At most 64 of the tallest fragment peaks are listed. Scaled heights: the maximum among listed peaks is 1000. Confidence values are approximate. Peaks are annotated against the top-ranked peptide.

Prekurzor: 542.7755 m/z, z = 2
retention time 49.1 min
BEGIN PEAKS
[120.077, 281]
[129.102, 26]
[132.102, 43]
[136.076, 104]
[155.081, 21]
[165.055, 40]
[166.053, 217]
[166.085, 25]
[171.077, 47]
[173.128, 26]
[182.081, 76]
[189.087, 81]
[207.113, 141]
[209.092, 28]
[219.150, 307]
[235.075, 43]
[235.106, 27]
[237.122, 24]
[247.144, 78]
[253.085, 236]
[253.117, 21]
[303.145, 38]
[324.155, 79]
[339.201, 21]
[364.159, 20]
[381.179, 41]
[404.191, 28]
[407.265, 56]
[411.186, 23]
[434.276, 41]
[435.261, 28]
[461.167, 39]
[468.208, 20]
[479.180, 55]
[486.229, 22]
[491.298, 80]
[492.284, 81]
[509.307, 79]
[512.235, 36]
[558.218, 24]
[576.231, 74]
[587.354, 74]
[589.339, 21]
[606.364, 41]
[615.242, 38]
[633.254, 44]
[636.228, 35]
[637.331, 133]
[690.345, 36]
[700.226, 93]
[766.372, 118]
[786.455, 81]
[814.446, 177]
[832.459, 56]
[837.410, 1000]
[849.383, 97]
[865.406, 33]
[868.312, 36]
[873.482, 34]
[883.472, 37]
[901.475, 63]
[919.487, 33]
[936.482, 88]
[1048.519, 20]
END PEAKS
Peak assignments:
166.053 y1 +M(+15.99)
253.085 y2 +S
479.180 y4 +PE
576.231 y5 +P
633.254 y6 +G
339.201 b3 +QPL
509.307 b5 +LG
606.364 b6 +P
832.459 b8 +PE
919.487 b9 +S
189.087 y2-CH4SO
235.075 y2-H2O
461.167 y4-H2O
512.235 y5-CH4SO
558.218 y5-H2O
615.242 y6-H2O
209.092 b2-NH3
434.276 b4-H2O
435.261 b4-NH3
491.298 b5-H2O
492.284 b5-NH3
589.339 b6-NH3
814.446 b8-H2O
901.475 b9-H2O
324.155 int PPE
381.179 int GPPE
411.186 int PPES
Peptide: QPLLGPPESM(+15.99)
Conf.: very strong
Theoretical neutral mass: 1083.5270 Da | Error: +8.7 ppm | Bonds covered: 6 of 9 | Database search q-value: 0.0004 | Measured neutral mass: 1083.536 Da | Residues whose order the peaks leave open: Q1-L3, P7-E8
Probable second peptide in the scan: FVAEERVSF, charge 2, m/z 542.28; its peaks: y1 166.085, b2 247.144, y2 253.117, y5 637.331, y6 766.372, y7 837.410, y8 936.482

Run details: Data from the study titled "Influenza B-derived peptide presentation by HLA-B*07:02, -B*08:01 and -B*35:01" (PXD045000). Sample: Homo sapiens. Digestion: none; peptides measured without protease treatment. MS instrument: Q Exactive.